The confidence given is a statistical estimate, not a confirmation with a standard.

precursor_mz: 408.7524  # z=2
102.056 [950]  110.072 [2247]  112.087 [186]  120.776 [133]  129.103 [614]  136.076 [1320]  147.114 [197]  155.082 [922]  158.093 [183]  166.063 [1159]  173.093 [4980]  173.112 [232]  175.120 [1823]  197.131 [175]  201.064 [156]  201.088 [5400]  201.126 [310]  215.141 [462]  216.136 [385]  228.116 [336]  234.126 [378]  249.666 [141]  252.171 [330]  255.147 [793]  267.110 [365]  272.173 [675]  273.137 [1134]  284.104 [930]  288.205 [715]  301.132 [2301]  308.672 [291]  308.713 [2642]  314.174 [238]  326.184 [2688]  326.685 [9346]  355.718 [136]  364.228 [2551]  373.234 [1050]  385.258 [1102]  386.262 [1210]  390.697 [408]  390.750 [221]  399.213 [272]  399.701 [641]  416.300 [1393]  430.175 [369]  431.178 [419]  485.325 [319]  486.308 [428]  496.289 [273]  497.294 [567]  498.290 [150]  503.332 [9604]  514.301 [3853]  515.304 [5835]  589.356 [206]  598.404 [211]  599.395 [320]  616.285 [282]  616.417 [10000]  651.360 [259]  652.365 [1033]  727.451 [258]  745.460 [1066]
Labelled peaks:
mz,ion
102.056,imm(E)
112.087,imm(R-NH3)
158.093,y1-NH3
173.093,a2
175.120,y1
201.088,b2
201.126,int. IS
216.136,int. SK
252.171,y4^2+
288.205,y2
308.713,y5^2+
314.174,b3
364.228,y6-H2O^2+
373.234,y6^2+
416.300,y3
485.325,y4-H2O
486.308,y4-NH3
503.332,y4
598.404,y5-H2O
599.395,y5-NH3
616.417,y5
727.451,y6-H2O
745.460,y6
Top candidate: AEISKLR
Confidence: 0.99
Mass error: +4.6 ppm
Backbone bonds with an ion: 6 of 6
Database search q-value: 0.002
Stretches of unproven order: none

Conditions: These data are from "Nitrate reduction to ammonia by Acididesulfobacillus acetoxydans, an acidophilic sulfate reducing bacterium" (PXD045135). The sample was sourced from Acididesulfobacillus acetoxydans. Conditions of this sample: strain: DSM 29876; material: cells; medium: anoxic basal medium with glycerol and yeast extract; time: mid-exponential phase; treatment: nitrate as electron acceptor (20 mM nitrate). The proteins had been digested by trypsin. Fragmentation by HCD; spectra measured on Orbitrap Exploris 480.